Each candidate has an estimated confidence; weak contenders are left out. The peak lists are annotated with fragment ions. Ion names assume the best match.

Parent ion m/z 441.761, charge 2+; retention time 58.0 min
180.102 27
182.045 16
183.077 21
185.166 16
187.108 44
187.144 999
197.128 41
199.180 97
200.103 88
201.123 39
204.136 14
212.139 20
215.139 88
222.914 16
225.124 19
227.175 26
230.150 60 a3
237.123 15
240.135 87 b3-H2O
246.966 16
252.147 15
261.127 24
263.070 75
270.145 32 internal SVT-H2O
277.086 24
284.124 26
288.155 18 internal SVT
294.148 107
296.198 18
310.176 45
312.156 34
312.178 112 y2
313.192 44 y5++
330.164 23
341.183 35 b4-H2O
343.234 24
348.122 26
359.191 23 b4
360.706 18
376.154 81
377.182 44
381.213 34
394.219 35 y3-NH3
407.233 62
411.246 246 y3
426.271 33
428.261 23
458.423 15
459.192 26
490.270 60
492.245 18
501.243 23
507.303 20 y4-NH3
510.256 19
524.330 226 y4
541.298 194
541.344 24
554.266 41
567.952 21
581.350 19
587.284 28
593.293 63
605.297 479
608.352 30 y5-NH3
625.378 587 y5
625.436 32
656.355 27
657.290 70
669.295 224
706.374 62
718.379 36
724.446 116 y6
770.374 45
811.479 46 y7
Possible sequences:
1) ASVTLVHR - 99%
PTMs: none | Formula: C38H67N13O11 | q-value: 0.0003 | From protein: Ferredoxin--NADP reductase (CT1512, Q8KCB2) | Residues: 187-194 | Protein's organism: Chlorobaculum tepidum

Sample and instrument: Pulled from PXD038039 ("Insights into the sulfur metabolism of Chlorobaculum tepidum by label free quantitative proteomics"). Species: Chlorobaculum tepidum TLS. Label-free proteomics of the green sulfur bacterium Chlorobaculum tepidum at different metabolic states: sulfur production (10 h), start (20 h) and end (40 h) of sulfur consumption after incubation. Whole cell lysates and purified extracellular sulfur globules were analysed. Proteins were digested with trypsin. Fragmentation type: HCD.